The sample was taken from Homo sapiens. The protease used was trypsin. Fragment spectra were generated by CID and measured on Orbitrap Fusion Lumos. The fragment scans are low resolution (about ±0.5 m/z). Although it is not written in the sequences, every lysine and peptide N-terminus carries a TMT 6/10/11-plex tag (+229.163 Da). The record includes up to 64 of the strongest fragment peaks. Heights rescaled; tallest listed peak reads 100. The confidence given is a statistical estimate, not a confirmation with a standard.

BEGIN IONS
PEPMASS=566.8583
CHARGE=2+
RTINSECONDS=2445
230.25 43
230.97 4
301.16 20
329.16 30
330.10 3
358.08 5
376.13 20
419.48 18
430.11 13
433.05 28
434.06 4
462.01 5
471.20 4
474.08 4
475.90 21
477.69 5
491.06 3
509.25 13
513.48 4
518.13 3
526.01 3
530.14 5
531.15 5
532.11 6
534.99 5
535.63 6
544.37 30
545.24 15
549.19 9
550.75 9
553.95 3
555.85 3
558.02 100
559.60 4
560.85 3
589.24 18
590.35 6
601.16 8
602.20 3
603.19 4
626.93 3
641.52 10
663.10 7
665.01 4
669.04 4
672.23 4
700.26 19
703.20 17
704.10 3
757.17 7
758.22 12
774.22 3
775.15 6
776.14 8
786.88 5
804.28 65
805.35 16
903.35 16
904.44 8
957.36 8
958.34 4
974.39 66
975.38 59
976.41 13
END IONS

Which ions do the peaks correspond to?
a1 = 301.16 | b1 = 329.16 | y1-18 = 358.08 | y1 = 376.13 | b2 = 430.11 | y2 = 433.05 | y2 isotope = 434.06 | y3 = 532.11 | b3 = 544.37 | b3 isotope = 545.24 | precursor-18(2+) = 558.02 | y4 = 589.24 | y4 isotope = 590.35 | b4 = 601.16 | b4 isotope = 602.20 | b5 = 700.26 | y5 = 703.20 | y5 isotope = 704.10 | b6 = 757.17 | y6 = 804.28 | y6 isotope = 805.35

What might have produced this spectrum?
VTNGVGK
P(correct): 99%

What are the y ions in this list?
y1, y2, y3, y4, y5 and y6.

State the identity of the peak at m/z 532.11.
Ion: y3. m/z: 532.11. Corresponds to the last 3 residues (VGK), charge 1+.

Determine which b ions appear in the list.
b1, b2, b3, b4, b5 and b6.

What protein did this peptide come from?
Phosphatidylserine synthase 1 (PTDSS1, P48651), residues 466 to 472.